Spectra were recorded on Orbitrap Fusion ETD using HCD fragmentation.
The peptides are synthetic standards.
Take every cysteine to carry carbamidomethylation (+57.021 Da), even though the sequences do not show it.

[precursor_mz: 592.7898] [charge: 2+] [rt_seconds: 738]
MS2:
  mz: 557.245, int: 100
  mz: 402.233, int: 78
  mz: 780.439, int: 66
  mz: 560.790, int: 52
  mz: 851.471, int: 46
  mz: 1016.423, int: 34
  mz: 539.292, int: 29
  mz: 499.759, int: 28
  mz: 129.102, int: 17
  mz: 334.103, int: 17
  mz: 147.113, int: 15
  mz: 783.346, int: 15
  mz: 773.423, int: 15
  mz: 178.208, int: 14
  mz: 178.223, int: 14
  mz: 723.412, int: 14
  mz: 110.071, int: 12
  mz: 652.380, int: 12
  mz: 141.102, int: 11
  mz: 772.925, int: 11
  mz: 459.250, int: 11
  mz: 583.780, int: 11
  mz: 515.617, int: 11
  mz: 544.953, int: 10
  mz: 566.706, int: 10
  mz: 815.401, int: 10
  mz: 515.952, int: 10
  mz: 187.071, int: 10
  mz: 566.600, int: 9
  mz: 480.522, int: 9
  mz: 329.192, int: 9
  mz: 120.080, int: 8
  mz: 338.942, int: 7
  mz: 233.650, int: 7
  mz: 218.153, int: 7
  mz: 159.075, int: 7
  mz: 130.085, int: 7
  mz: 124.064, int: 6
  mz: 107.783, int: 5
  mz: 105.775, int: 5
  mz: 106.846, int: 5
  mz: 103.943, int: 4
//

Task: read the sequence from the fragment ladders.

The precursor has m/z 592.7898 and charge 2+, which gives a neutral mass of 1183.565 Da.

y ladder as read from the C-terminus, with water plus a proton (19.018) as the base:
y1 147.113: +128.095 = K
y2 218.153: +71.040 = A
y4 402.233: +184.080 = tentatively P + S, order unknown
y5 539.292: +137.059 = H
y6 652.380: +113.088 = L/I
y7 723.412: +71.032 = A
y8 780.439: +57.027 = G
y9 851.471: +71.032 = A
Last y ion to whole peptide (MH+): 333.10 = tentatively M(+15.99) + W, order unknown

The b ions, taken from the N-terminus, build up from a proton (1.007):
b 187.071: +186.064 = tentatively W, or A + D, or E + G, order unknown
b 334.103: +147.032 = M(+15.99)
b 783.346: +449.243 = a gap of unknown composition

These steps get as far as <186.064>M[+15.9949]AGALH<184.080>AK, leaving the gaps open. I and L are not distinguished.

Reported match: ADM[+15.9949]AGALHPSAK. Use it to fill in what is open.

AD weighs 186.064, for the gap of 186.064.
PS weighs 184.085, for the gap of 184.080.
Whole peptide: calculated 1183.566 Da, measured 1183.565.

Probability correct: 0.99
Assigned peaks: 110.071 is immonium H, 129.102 is y1-H2O, 130.085 is y1-NH3, 147.113 is y1, 159.075 is a2, 187.071 is b2, 218.153 is y2, 334.103 is b3, 402.233 is y4, 499.759 is y10^2, 539.292 is y5, 560.790 is precursor-CH4SO^2, 583.780 is precursor-H2O^2, 652.380 is y6, 723.412 is y7, 780.439 is y8, 783.346 is b8, 851.471 is y9